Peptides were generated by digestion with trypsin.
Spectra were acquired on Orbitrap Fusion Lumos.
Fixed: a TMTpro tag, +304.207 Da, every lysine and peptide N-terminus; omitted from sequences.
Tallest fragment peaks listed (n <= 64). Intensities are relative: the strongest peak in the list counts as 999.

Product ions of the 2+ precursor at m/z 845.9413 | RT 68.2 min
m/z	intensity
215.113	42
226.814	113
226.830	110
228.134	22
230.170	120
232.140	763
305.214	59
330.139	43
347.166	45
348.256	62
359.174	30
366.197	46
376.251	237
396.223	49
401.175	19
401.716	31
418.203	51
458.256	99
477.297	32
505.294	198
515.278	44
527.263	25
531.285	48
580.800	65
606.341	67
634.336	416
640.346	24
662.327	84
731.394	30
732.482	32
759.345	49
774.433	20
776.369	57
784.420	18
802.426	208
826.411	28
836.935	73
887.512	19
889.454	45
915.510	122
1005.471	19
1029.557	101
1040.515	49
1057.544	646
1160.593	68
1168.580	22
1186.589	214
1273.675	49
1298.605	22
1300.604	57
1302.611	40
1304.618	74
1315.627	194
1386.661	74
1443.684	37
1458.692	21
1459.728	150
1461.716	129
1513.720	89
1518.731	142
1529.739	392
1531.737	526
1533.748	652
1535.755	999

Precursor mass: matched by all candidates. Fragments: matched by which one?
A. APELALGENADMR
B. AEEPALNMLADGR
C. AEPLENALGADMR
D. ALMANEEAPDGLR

B

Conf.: 99%
Assignments:
- 232.140: y2+
- 347.166: y3+
- 418.203: y4+
- 531.285: y5+
- 662.327: y6+
- 776.369: y7+
- 889.454: y8+
- 1057.544: y10+
- 1186.589: y11+
- 1315.627: y12+
- 376.251: b1+
- 505.294: b2+
- 634.336: b3+
- 731.394: b4+
- 802.426: b5+
- 915.510: b6+
- 1029.557: b7+
- 1160.593: b8+
- 1273.675: b9+
- 1459.728: b11+
- 215.113: y2-NH3+
- 330.139: y3-NH3+
- 401.175: y4-NH3+
- 759.345: y7-NH3+
- 1040.515: y10-NH3+
- 1168.580: y11-H2O+
- 1298.605: y12-NH3+
- 784.420: b5-H2O+
- 348.256: a1+
- 477.297: a2+
- 606.341: a3+
- 774.433: a5+
- 887.512: a6+
- 836.935: p-H2O++
- 228.134: int LN
- 359.174: int LNM
- 396.223: int PALN
- 527.263: int PALNM
- 640.346: int PALNML
- 305.214: intact tag